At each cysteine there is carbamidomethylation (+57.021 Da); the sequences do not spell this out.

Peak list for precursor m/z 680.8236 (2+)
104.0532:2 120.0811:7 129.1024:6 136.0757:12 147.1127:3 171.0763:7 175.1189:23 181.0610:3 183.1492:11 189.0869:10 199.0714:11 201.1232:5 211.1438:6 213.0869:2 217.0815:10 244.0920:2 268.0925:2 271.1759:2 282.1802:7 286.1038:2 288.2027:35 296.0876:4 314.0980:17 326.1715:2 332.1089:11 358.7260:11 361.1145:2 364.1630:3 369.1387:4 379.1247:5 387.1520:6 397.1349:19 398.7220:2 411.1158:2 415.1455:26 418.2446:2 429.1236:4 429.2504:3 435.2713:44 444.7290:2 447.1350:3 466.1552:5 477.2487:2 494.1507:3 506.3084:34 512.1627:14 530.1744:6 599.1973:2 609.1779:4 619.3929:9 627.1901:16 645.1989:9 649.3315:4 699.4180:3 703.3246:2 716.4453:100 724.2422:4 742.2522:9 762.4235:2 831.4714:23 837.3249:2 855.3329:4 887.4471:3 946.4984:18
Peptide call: [-17.0265]-QSDTDDPLAFLR (99%)
Formula: C59H89N15O22
Error: +1.5 ppm
Share of listed intensity explained: 87%
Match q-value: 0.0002
Protein match: UV excision repair protein RAD23 (PSYICH_LOCUS12371, A0A9P0D8S6)
Measured neutral mass: 1359.633 Da
Order not fixed by the main ion series: Q1-S2
Matched peaks: 175.1189 [y1]; 288.2027 [y2]; 435.2713 [y3]; 506.3084 [y4]; 619.3929 [y5]; 716.4453 [y6]; 358.7260 [y6^2]; 831.4714 [y7]; 946.4984 [y8]; 199.0714 [b2]; 314.0980 [b3]; 415.1455 [b4]; 530.1744 [b5]; 645.1989 [b6]; 742.2522 [b7]; 855.3329 [b8]; 271.1759 [y2-17]; 418.2446 [y3-17]; 699.4180 [y6-17]; 181.0610 [b2-18]; 296.0876 [b3-18]; 397.1349 [b4-18]; 512.1627 [b5-18]; 627.1901 [b6-18]; 724.2422 [b7-18]; 837.3249 [b8-18]; 171.0763 [a2]; 286.1038 [a3]; 387.1520 [a4]; 183.1492 [PL-28 internal]; 189.0869 [DT-28 internal]; 211.1438 [PL internal]; 213.0869 [DP internal]; 217.0815 [DT internal]; 282.1802 [PLA internal]; 326.1715 [DPL internal]; 332.1089 [DTD internal]; 429.2504 [PLAF internal]; 447.1350 [DTDD internal]; 120.0811 [Imm-F]
Likely interfering peptide: SPTSTTQLAVAYVSATSSAMITALGCK (4+), giving 147.1127 [y1]; 364.1630 [y3]; 477.2487 [y4]; 649.3315 [y6]; 703.3246 [b7]; 887.4471 [b9]

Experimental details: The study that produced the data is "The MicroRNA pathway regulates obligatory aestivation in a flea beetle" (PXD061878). Organism: Psylliodes chrysocephalus. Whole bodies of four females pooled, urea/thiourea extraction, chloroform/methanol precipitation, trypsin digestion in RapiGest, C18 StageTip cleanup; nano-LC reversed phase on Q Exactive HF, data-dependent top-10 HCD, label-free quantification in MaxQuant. Experimental condition: material: whole body, adult females (pool of 4). Enzymatic digestion was performed using trypsin. The technique used to fragment the peptides was HCD.